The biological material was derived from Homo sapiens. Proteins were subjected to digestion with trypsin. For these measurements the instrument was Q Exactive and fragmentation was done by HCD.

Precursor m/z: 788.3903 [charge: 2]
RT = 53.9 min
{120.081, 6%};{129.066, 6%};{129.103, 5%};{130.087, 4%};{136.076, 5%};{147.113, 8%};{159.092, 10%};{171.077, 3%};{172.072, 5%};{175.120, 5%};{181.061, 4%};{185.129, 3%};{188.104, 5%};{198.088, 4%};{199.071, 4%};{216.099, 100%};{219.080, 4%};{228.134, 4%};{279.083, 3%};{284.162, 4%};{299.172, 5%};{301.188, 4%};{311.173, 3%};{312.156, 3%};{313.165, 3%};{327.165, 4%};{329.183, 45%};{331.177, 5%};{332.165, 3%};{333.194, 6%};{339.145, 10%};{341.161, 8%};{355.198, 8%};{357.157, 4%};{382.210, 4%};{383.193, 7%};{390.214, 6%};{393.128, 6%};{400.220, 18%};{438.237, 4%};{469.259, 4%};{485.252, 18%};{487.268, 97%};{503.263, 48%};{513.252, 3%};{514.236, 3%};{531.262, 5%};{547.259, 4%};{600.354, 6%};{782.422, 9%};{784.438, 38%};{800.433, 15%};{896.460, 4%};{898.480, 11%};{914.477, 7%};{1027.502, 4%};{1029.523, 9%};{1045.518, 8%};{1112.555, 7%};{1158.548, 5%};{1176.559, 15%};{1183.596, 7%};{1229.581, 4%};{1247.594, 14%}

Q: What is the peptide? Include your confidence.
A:
  TNLAMM(+15.99)NPSLPGWK (prob. 95%)

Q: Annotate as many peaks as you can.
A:
ion	m/z
y1-H2O	129.103
y1-NH3	130.087
y1	147.113
imm W	159.092
int. LA	185.129
a2	188.104
b2-H2O	198.088
b2-NH3	199.071
b2	216.099
int. NL	228.134
int. MM(+15.99)	279.083
int. NLA	299.172
a3	301.188
b3-H2O	311.173
b3-NH3	312.156
b3	329.183
y2	333.194
int. PGW	341.161
int. SLPG	355.198
b4-H2O	382.210
b4-NH3	383.193
y3	390.214
int. MM(+15.99)N	393.128
b4	400.220
y4-H2O	469.259
y4	487.268
a5	503.263
b5-H2O	513.252
b5-NH3	514.236
b5	531.262
y5	600.354
y7	784.438
y8	898.480
y9-H2O	1027.502
y9	1045.518
y10-CH4SO	1112.555
y10-H2O	1158.548
y10	1176.559
y11-CH4SO	1183.596
y11-H2O	1229.581
y11	1247.594

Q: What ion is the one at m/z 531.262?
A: m/z 531.262 is b5: the first 5 residues (TNLAM), charge 1+.

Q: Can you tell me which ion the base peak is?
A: m/z 216.099 is labelled b2, which refers to the first 2 residues (TN), charge 1+.

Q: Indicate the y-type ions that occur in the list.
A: y1, y2, y3, y4, y5, y7, y8, y9, y10 and y11.